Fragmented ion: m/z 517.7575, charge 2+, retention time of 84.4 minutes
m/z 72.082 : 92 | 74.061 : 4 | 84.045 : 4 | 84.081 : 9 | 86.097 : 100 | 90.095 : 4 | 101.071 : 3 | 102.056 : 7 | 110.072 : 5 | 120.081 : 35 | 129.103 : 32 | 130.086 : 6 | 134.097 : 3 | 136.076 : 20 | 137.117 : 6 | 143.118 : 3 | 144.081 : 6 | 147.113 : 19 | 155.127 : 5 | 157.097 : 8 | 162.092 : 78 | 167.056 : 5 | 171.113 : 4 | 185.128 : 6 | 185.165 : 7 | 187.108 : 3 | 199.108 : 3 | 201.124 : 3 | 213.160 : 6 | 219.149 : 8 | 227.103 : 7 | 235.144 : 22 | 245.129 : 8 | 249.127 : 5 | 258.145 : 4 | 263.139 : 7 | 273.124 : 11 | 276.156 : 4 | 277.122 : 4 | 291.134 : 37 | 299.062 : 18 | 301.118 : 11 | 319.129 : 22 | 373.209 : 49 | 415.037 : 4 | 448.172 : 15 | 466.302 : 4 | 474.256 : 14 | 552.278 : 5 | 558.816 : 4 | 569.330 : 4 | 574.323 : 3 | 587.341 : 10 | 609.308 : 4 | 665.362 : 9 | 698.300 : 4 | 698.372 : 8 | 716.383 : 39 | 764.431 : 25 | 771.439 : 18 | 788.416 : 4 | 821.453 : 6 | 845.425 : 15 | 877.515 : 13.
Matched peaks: 147.113 = y1 +K, 276.156 = y2 +E, 373.209 = y3 +P, 474.256 = y4 +T, 587.341 = y5 +L, 716.383 = y6 +E, 845.425 = y7 +E, 319.129 = b2 +(ac)-FE, 448.172 = b3 +E, 129.103 = y1-H2O, 130.086 = y1-NH3, 258.145 = y2-H2O, 569.330 = y5-H2O, 698.372 = y6-H2O, 301.118 = b2-H2O, 162.092 = a1, 291.134 = a2, 171.113 = int TP-CO, 199.108 = int TP, 227.103 = int PE, 74.061 = imm. T, 84.045 = imm. E-H2O, 84.081 = imm. K-NH3, 86.097 = imm. L/I, 102.056 = imm. E, 120.081 = imm. F
Best match: (ac)-FEELTPEK
Reliability: 85%
Other possibilities: something else - 15%
Matched intensity: 59%
Neutral mass: 1033.500 Da
Order taken from the database: none

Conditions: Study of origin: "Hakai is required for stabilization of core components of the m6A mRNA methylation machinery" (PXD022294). The sample was sourced from Drosophila melanogaster. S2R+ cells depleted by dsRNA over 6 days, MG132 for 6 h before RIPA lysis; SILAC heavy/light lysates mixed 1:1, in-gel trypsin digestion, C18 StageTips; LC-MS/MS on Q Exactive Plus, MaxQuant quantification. Protein cleavage by trypsin. Mass spectrometer: Q Exactive Plus. Fragmentation method: HCD.